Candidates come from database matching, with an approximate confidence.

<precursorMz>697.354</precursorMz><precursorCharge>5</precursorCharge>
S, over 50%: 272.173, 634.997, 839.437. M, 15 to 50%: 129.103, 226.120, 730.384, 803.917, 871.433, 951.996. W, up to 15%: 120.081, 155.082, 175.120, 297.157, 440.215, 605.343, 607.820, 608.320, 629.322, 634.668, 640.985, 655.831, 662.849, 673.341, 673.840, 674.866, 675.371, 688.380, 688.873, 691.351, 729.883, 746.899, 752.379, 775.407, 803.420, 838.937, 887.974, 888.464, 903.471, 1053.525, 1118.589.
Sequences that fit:
  GATEADRAVPVNEVALDPGAGPAPQADLDAKVDPR: very likely
PTMs: none
Monoisotopic mass: 3481.7437 Da
Bond coverage: 9 of 34
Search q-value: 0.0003
From protein: UPF0251 protein DEACI_1024 (DEACI_1024, A0A8S0WWQ1)
Labelled peaks:
175.120,y1
272.173,y2
662.849,y12^2+
746.899,y14^2+
775.407,y15^2+
839.437,y17^2+
887.974,y18^2+
871.433,b9
655.831,b13^2+
903.471,b18^2+
226.120,internal PGA
297.157,internal APQ
440.215,internal PVNE

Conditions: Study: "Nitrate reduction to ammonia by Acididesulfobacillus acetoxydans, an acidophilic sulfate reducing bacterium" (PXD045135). The origin of the sample is Acididesulfobacillus acetoxydans. Experimental condition: strain: DSM 29876; material: cells; medium: anoxic basal medium with glycerol and yeast extract; time: mid-exponential phase; treatment: sulfate as electron acceptor (20 mM sulfate). Proteins were digested with trypsin. Data were collected with HCD fragmentation on Orbitrap Exploris 480.